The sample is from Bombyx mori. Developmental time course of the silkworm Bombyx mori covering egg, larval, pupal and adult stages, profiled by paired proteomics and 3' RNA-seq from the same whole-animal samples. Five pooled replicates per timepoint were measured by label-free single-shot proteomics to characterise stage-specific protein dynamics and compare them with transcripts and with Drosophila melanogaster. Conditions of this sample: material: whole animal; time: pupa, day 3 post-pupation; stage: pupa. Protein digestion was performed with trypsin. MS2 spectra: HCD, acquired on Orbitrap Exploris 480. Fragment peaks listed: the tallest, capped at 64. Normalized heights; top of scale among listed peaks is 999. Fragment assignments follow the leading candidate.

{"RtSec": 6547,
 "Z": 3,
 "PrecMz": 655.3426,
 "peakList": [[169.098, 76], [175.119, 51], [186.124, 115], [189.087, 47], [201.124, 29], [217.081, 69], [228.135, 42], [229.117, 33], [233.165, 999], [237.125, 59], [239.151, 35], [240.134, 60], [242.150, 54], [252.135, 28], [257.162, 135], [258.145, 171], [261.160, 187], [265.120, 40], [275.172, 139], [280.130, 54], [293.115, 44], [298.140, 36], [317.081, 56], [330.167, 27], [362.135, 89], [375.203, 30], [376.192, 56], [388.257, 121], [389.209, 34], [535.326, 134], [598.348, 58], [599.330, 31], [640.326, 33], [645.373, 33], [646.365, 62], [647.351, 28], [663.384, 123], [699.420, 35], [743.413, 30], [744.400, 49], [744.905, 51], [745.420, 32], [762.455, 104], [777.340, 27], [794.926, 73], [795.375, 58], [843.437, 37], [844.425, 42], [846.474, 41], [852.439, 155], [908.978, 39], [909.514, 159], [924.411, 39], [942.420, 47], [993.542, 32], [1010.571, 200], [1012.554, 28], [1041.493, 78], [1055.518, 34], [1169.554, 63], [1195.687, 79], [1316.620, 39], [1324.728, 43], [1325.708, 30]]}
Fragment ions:
ion	m/z
a2	233.165
y8	1010.571
b2	261.160
y2-NH3	258.145
y7	909.514
y13 2+	852.439
y2	275.172
y2-H2O	257.162
y4	535.326
y5	663.384
y3	388.257
y6	762.455
y9	1195.687
y12 2+	794.926
int. DT	217.081
y5-NH3	646.365
int. TY-CO	237.125
y9 2+	598.348
b3	376.192
int. LQ	242.150
y11 2+ 13C	744.905
y11 2+	744.400
int. DT-CO	189.087
int. YE	293.115
y10	1324.728
int. VQ	228.135
int. TY	265.120
y14 2+	908.978
y13-H2O 2+	843.437
b8	1055.518
int. LD	229.117
y8-NH3	993.542
y6-NH3	745.420
int. FVQ	375.203
int. LD-CO	201.124
int. LDT	330.167
Likeliest peptide: FLDTYEK[Carbamidomethyl]TFVQFLQK
Confidence: highly likely
Alternative assignments: none
Error: -1.6 ppm | Bonds covered: 13 of 14 | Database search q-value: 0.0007